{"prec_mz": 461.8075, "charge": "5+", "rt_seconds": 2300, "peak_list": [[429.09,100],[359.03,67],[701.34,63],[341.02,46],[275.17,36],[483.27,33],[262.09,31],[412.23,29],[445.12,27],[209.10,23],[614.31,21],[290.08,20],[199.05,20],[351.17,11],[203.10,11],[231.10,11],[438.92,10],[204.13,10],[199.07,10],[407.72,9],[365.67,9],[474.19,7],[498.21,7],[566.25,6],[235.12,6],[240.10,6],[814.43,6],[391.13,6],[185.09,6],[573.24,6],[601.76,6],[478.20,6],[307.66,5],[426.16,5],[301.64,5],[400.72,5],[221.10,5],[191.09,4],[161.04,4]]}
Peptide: C[Carbamidomethyl]ETEGNPHTHEAGALSMAHAGK
Confidence: fairly high
Modified residues: carbamidomethylation on C1
Formula: C93H145N31O34S2
Calculated monoisotopic mass: 2304.0012 Da
Mass error: -0.0 ppm
Explained intensity: 49%
Cleavages seen: 10 of 21
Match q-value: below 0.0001
Protein's organism: Bacillus subtilis
Stretches of unproven order: C1-E2, E4-G13, G21-K22
Annotation: 203.10: int ET-28; 204.13: y2; 209.10: int AH; 231.10: int ET; 235.12: int PH; 262.09: a2; 275.17: y3; 290.08: b2; 307.66: y6^2+; 351.17: y7^2+; 391.13: b3; 407.72: y8^2+; 412.23: y4; 474.19: b13^3+; 483.27: y5; 614.31: y6; 701.34: y7; 814.43: y8

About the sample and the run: The study covers Escherichia coli and Bacillus subtilis subsp. subtilis 6051-HGW. Sample details: strain: ATCC 6051; material: cells; medium: Bacillus minimal medium with glucose; treatment: glucose-2-13C labeling; dose: 0% 13C2 glucose (natural abundance). Protein cleavage by trypsin. These are HCD spectra acquired on Q Exactive Plus.